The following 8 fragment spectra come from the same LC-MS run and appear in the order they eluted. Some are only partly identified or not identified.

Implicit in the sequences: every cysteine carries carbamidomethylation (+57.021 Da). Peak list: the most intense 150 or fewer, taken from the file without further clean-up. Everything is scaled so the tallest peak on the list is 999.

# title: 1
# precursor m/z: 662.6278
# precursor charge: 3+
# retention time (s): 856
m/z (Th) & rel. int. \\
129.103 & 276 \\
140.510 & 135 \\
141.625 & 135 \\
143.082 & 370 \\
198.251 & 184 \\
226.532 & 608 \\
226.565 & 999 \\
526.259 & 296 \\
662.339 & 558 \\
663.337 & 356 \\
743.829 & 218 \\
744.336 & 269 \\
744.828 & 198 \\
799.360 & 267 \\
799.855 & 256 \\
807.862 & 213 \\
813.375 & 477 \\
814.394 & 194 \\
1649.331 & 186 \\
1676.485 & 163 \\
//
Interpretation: AADNQGEEETKTADYSTR
Posterior probability: 90%
Other candidates: none close
Modified residues: none | Explained intensity: 37% | Measured neutral mass: 1984.862 Da
Annotation: b2 (143.082) | y4 (526.259) | y13++ (743.829) | y13++ isotope (744.336) | y14-NH3++ (799.360) | y14-NH3++ isotope (799.855) | y14++ (807.862) | y7 (813.375)

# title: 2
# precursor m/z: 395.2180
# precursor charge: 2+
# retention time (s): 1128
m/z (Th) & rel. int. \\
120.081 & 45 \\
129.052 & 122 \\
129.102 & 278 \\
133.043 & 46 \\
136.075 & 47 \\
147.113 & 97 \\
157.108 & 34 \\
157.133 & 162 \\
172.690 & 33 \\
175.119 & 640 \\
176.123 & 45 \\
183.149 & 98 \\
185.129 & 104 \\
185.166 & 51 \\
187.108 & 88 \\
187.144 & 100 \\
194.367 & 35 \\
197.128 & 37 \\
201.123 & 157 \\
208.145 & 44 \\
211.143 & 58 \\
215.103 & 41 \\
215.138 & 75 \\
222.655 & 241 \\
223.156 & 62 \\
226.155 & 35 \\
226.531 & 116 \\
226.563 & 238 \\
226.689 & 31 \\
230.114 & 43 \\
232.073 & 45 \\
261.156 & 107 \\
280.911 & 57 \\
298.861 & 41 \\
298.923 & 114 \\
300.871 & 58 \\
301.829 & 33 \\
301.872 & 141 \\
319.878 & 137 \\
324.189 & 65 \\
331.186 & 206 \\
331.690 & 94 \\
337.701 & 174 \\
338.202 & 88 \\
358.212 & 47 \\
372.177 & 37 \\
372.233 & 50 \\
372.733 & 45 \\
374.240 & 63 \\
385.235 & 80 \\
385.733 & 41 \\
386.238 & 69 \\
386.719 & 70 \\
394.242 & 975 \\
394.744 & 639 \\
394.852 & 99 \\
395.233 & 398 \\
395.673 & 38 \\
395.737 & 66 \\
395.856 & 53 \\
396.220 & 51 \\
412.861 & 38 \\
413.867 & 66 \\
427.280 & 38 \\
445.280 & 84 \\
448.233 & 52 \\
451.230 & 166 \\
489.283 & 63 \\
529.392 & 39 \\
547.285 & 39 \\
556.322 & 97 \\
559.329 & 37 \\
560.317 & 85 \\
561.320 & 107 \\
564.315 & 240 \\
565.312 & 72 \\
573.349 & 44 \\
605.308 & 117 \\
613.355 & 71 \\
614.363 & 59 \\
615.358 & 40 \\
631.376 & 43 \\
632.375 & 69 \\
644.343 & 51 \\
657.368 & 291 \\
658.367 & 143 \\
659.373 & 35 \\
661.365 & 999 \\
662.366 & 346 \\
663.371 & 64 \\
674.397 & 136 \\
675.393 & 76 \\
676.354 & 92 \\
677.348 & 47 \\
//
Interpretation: LACALGGK
Posterior probability: 90%
Other candidates: none close
Modified residues: only the fixed ones | Explained intensity: 10% | Measured neutral mass: 788.421 Da
Annotation: y1-H2O (129.102) | Imm-C(cam) (133.043) | y1 (147.113) | a2 (157.133) | b2 (185.129) | y2-NH3 (187.108) | y3 (261.156) | y4 (374.240) | y5 (445.280) | y6 (605.308)

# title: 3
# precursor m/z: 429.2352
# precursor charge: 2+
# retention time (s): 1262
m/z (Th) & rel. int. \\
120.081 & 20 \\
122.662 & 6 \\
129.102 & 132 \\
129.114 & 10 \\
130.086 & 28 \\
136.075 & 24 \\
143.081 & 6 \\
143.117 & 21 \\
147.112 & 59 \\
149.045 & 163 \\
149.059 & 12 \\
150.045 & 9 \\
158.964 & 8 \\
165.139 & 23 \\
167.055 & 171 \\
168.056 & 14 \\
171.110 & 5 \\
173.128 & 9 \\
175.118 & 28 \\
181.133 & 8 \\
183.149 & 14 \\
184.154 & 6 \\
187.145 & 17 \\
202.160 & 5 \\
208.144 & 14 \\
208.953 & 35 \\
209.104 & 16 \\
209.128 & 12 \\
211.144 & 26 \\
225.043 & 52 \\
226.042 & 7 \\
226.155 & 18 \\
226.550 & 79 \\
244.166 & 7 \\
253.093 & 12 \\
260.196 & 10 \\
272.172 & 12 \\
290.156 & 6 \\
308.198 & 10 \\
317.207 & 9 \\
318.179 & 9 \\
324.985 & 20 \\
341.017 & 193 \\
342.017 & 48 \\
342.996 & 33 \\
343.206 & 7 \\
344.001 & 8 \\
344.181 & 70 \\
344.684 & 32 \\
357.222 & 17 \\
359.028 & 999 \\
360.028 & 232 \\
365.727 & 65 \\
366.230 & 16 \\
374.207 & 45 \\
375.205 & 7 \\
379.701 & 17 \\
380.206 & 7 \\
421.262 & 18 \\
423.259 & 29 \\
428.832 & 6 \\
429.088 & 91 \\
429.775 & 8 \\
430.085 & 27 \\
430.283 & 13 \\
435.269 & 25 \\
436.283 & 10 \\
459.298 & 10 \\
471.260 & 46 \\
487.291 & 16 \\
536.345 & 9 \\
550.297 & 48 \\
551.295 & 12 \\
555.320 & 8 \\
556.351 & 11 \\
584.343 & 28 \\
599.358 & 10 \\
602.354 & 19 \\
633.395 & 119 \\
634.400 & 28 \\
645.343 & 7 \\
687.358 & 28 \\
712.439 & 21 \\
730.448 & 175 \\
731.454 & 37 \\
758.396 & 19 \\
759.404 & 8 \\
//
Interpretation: VAHDFLR
Posterior probability: 90%
Other candidates: none close
Modified residues: none | Explained intensity: 9% | Measured neutral mass: 856.456 Da
Annotation: Imm-F (120.081) | Imm-R (129.114) | a2 (143.117) | b2 (171.110) | y1 (175.118) | b3-H2O (290.156) | y5++ (344.181) | y5++ isotope (344.684) | y6++ (379.701) | y6++ isotope (380.206) | y3 (435.269) | y4 (550.297) | y5 (687.358) | y6 (758.396) | y6 isotope (759.404)

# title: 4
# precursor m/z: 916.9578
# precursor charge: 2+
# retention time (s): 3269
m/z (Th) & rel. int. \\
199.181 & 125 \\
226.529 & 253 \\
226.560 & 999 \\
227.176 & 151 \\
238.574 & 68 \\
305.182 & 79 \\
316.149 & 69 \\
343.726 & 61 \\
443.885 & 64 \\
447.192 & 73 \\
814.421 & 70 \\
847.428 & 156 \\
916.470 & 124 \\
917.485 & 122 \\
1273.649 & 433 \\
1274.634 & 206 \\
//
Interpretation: ILSDMPSEISQQAGAGTK
Posterior probability: 60%
Other candidates: none close
Measured neutral mass: 1831.901 Da
Annotation: a2 (199.181) | b2 (227.176) | y3 (305.182) | internal-LSD (316.149) | internal-LSDM (447.192) | y9 (847.428) | y13 (1273.649)

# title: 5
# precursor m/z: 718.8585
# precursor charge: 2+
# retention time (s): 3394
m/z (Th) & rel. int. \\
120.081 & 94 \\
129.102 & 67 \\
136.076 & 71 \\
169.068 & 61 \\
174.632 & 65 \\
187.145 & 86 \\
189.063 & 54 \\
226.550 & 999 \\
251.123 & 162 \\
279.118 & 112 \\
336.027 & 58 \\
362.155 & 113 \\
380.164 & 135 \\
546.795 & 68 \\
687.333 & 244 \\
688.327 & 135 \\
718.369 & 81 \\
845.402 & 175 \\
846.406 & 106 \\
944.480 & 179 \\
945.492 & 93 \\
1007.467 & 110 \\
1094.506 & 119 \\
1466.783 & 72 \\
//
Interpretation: MFTIVGTPEANEK
Posterior probability: 90%
Other candidates: none close
Modified residues: none | Explained intensity: 43% | Measured neutral mass: 1435.702 Da
Annotation: Imm-F (120.081) | y1-H2O (129.102) | a2 (251.123) | b2 (279.118) | b3-H2O (362.155) | b3 (380.164) | y6 (687.333) | y8 (845.402) | y8 isotope (846.406) | y9 (944.480) | y9 isotope (945.492)

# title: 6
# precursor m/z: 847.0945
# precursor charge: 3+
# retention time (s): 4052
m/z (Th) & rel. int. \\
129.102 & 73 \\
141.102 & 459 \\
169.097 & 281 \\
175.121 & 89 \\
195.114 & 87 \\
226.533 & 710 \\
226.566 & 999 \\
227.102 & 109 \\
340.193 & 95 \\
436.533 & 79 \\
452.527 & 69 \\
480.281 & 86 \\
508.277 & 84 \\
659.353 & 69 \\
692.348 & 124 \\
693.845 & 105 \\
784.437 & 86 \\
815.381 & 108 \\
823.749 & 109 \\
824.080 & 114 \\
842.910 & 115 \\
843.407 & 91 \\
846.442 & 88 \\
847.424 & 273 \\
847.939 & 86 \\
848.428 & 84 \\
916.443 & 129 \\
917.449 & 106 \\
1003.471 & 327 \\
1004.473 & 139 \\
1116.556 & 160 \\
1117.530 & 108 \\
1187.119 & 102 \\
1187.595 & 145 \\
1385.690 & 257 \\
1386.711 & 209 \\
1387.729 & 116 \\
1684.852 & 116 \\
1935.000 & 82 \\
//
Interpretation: APPELYALGQNPTAISSHAFNANR
Posterior probability: 90%
Other candidates: none close
Modified residues: none | Explained intensity: 42% | Measured neutral mass: 2538.262 Da
Annotation: a2 (141.102) | b2 (169.097) | y1 (175.121) | internal-PP (195.114) | internal-PE (227.102) | a5 (480.281) | b5 (508.277) | y6 (692.348) | y16++ (842.910) | y16++ isotope (843.407) | y8 (916.443) | y8 isotope (917.449) | y9 (1003.471) | y9 isotope (1004.473) | y10 (1116.556) | y11 (1187.595) | y13 (1385.690)

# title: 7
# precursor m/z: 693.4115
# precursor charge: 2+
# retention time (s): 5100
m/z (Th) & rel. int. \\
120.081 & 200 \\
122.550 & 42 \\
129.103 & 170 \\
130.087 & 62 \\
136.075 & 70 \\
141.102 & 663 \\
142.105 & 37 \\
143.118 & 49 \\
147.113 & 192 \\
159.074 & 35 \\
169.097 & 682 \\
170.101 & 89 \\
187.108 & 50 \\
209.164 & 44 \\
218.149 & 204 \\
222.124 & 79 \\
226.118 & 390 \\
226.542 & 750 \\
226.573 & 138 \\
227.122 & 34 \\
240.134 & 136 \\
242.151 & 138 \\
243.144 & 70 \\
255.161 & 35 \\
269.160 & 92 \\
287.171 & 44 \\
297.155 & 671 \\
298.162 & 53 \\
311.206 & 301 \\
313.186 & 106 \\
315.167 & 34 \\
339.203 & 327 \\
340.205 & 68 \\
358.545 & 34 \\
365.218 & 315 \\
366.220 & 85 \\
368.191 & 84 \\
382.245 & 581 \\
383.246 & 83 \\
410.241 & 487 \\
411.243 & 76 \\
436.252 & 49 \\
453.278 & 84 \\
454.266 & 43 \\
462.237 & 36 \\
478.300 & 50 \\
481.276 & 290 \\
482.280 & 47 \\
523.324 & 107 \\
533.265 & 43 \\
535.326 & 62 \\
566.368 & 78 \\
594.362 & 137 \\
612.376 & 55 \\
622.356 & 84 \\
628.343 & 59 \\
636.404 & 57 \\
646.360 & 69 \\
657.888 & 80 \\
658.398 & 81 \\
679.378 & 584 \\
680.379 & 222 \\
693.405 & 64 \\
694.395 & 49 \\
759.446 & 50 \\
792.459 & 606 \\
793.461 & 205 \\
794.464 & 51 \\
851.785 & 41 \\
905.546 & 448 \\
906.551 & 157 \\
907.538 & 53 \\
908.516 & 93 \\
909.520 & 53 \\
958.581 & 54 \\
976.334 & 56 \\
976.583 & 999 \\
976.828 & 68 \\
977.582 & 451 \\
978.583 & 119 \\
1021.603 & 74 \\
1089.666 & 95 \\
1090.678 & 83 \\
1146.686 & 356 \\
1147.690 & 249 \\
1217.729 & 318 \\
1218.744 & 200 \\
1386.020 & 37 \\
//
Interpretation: APAGIAILGSGIFAK
Posterior probability: 99%
Other candidates: none close
Modified residues: none | Explained intensity: 82% | Measured neutral mass: 1384.808 Da
Annotation: Imm-F (120.081) | y1-H2O (129.103) | y1-NH3 (130.087) | a2 (141.102) | a2 isotope (142.105) | y1 (147.113) | b2 (169.097) | b2 isotope (170.101) | y2 (218.149) | b3-H2O (222.124) | internal-PAG (226.118) | internal-PAG isotope (227.122) | b3 (240.134) | internal-AGI (242.151) | a4 (269.160) | b4 (297.155) | b4 isotope (298.162) | internal-AGIA (313.186) | internal-LGSG (315.167) | internal-PAGI (339.203) | internal-PAGI isotope (340.205) | y3 (365.218) | y3 isotope (366.220) | a5 (382.245) | a5 isotope (383.246) | b5 (410.241) | b5 isotope (411.243) | y9++ (453.278) | y4 (478.300) | b6 (481.276) | b6 isotope (482.280) | internal-PAGIAI (523.324) | y5 (535.326) | a7 (566.368) | b7 (594.362) | y6 (622.356) | y14++ (657.888) | y7 (679.378) | y7 isotope (680.379) | p++ (693.405) | y8 (792.459) | y8 isotope (793.461) | y8 2nd isotope (794.464) | y9 (905.546) | y9 isotope (906.551) | b11 (908.516) | b11 isotope (909.520) | y10-H2O (958.581) | y10 (976.583) | y10 isotope (977.582) | y10 2nd isotope (978.583) | b12 (1021.603) | y11 (1089.666) | y11 isotope (1090.678) | y12 (1146.686) | y12 isotope (1147.690) | y13 (1217.729)

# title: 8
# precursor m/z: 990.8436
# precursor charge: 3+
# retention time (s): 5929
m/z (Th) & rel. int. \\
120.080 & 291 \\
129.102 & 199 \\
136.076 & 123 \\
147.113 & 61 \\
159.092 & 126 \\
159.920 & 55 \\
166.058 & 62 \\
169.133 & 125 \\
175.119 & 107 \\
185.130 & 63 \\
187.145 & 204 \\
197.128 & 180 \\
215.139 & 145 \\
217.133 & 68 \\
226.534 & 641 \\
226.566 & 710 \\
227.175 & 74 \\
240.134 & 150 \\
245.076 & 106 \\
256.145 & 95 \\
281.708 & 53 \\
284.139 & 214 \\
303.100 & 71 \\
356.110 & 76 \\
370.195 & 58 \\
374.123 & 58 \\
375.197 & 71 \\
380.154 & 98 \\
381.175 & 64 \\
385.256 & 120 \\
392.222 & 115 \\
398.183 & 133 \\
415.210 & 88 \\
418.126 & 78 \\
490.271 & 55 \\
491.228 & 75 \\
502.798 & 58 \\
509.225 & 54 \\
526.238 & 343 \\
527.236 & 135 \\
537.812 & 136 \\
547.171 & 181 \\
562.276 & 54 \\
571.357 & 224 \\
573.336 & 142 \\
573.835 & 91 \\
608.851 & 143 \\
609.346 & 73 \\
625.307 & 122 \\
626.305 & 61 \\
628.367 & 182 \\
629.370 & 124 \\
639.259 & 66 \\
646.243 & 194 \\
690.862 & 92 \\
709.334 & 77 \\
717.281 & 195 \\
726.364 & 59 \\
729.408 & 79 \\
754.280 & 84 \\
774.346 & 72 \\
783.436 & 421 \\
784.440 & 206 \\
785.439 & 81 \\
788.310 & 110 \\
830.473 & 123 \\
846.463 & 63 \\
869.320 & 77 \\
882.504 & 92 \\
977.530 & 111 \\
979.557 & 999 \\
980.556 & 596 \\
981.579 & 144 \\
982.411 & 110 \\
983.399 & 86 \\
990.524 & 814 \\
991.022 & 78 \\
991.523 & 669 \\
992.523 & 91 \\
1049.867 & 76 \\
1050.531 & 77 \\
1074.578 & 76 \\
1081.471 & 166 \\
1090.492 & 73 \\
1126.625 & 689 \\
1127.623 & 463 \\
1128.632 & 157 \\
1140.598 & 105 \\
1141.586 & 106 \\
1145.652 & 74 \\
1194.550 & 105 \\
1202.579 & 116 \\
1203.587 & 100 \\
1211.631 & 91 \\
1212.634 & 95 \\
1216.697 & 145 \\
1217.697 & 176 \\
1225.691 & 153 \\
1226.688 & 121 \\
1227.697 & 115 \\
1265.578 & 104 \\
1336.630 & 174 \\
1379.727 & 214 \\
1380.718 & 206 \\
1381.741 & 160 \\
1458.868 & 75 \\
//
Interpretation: GPNGAFTEFVSLPWNQVFPVPDSVPLR
Posterior probability: 90%
Other candidates: none close
Modified residues: none | Explained intensity: 37% | Measured neutral mass: 2969.509 Da
Annotation: Imm-F (120.080) | Imm-W (159.092) | y1 (175.119) | b5-NH3 (380.154) | y3 (385.256) | y7++ (392.222) | internal-PWN (398.183) | b6-H2O (526.238) | b6-H2O isotope (527.236) | y5 (571.357) | internal-PWNQV (625.307) | internal-PWNQV isotope (626.305) | b8 (774.346) | y7 (783.436) | y7 isotope (784.440) | y7 2nd isotope (785.439) | y8 (882.504) | y9 (979.557) | y9 isotope (980.556) | b11-NH3 (1090.492) | y10 (1126.625) | y10 isotope (1127.623) | y10 2nd isotope (1128.632) | b12-H2O (1202.579) | b12-H2O isotope (1203.587) | y11 (1225.691) | y11 isotope (1226.688) | y11 2nd isotope (1227.697)

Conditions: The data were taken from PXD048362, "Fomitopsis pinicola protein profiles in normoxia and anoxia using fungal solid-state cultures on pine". Organism: Fomitopsis pinicola. Enzyme used for proteolysis: trypsin. The instrument was Orbitrap Exploris 480.